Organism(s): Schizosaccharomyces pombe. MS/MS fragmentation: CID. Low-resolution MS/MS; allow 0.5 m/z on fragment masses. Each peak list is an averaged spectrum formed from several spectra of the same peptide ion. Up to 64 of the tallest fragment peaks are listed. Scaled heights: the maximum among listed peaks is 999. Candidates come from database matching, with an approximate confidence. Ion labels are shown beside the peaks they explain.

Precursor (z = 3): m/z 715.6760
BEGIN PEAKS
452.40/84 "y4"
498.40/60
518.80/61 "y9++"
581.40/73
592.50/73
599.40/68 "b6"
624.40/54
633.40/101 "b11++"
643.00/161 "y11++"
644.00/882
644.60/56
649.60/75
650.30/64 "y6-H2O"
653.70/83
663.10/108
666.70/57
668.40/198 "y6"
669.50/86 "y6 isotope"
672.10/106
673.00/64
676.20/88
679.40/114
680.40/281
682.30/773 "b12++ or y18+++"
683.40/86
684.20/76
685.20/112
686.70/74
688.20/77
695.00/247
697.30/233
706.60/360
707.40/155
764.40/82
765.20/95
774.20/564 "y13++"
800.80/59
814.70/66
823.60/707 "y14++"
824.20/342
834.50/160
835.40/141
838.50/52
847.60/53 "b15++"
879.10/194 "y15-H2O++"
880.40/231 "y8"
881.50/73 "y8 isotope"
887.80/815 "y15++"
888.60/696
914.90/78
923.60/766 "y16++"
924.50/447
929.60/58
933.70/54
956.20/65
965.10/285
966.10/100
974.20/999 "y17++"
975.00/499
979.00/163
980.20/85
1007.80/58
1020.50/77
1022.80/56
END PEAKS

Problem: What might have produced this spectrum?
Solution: TPTAEVDFTFRPDSEFASK
Probability: 0.99
Could also be: nothing close